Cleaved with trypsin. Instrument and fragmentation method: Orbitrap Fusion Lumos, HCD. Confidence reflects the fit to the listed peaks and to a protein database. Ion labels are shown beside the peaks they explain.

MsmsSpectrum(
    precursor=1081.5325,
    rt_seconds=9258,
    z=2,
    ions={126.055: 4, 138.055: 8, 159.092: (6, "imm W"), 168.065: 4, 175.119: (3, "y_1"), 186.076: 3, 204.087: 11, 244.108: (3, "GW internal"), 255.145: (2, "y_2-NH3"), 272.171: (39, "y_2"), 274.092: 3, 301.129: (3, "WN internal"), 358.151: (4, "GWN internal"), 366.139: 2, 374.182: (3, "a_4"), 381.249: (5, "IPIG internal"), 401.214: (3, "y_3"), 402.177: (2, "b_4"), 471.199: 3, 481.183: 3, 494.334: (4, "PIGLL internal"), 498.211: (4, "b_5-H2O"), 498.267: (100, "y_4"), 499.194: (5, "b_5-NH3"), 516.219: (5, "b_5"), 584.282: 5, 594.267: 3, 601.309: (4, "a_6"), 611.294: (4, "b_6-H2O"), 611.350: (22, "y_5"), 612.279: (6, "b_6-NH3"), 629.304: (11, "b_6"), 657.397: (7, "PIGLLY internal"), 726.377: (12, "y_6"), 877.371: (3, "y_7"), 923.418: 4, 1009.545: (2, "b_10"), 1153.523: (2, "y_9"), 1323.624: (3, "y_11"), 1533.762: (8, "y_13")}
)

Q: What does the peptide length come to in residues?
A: The peptide has 19 residues.

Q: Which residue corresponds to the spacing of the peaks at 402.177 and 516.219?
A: The gap is 114.042, which matches asparagine (N), residue mass 114.043.

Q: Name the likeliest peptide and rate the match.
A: SAGWNIPIGLLYC(triox)DLPEPR
Estimated probability: 0.90

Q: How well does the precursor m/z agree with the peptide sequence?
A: The computed m/z is 1081.5330; the error is therefore -0.4 ppm.

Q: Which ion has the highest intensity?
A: The peak at m/z 498.267 comes from y_4, that is, the last 4 residues (PEPR), charge 1+.

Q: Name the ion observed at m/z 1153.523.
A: The peak at m/z 1153.523 is assigned to y_9, which represents the last 9 residues (LYCDLPEPR), charge 1+.

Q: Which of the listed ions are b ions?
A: b4, b5, b6 and b10.